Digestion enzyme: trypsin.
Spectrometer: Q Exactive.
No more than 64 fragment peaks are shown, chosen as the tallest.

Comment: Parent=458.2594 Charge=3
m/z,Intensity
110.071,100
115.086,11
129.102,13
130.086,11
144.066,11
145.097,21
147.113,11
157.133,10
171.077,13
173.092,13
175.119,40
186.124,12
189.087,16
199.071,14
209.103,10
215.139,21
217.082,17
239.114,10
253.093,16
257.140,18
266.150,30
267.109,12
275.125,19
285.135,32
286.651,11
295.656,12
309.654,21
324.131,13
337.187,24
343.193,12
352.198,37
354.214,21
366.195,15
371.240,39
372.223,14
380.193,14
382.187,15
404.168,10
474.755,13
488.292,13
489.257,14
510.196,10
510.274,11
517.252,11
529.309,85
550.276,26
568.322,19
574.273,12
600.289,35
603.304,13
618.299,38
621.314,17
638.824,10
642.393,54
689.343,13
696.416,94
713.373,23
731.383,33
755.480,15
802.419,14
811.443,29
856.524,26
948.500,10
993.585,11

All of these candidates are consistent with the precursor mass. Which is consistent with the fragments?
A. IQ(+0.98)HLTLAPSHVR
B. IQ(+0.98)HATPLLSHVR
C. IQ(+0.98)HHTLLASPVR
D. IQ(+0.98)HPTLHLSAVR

Option C. Matched fragment ions of the b and y series: 4 for A, 3 for B, 14 for C and 3 for D.

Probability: 0.95
Ion assignments:
- 110.071: Imm-H
- 175.119: y1
- 186.124: y3^2+
- 215.139: a2
- 239.114: internal HT
- 267.109: internal Q(+0.98)H
- 275.125: internal HH
- 309.654: b5^2+
- 352.198: a3
- 354.214: y3-17
- 366.195: b6^2+
- 371.240: y3
- 380.193: b3
- 404.168: internal Q(+0.98)HH
- 488.292: y9-18^2+
- 489.257: a4
- 517.252: b4
- 529.309: y5
- 600.289: b5-18
- 618.299: b5
- 642.393: y6
- 713.373: b6-18
- 731.383: b6
- 755.480: y7
- 856.524: y8
- 993.585: y9